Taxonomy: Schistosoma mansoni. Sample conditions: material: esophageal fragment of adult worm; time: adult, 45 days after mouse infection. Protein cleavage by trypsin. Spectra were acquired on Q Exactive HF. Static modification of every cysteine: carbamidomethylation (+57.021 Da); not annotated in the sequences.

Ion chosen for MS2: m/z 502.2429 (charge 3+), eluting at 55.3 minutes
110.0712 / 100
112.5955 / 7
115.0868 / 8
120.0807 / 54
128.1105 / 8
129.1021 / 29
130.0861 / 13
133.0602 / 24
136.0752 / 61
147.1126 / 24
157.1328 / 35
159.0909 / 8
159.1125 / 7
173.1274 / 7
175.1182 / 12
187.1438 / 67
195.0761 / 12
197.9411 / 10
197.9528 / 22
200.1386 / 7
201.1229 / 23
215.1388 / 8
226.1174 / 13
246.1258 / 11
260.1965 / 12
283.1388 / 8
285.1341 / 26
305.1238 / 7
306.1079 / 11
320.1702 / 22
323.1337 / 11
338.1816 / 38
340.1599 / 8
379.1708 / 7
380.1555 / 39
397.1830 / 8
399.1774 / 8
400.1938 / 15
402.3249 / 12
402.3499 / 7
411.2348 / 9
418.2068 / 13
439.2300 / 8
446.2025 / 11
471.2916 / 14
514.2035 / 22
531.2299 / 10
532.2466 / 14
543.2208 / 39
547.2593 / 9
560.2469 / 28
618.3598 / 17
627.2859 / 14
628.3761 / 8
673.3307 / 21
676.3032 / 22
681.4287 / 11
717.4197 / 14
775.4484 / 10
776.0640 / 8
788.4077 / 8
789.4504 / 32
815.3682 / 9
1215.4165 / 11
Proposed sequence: NPQGYLTSIHFNN [99%]
Error: -2.5 ppm
Fragment matches: 110.0712 immonium H, 120.0807 immonium F, 133.0602 y1, 136.0752 immonium Y, 195.0761 b2-NH3, 283.1388 internal-PQG, 320.1702 internal-SIH-H2O, 323.1337 b3-NH3, 338.1816 internal-SIH, 340.1599 b3, 379.1708 b4-H2O, 380.1555 b4-NH3, 397.1830 b4, 399.1774 internal-HFN, 439.2300 internal-TSIH, 446.2025 internal-PQGY, 514.2035 y4-NH3, 531.2299 y4, 543.2208 b5-NH3, 560.2469 b5, 627.2859 y5-NH3, 673.3307 b6, 815.3682 y7-NH3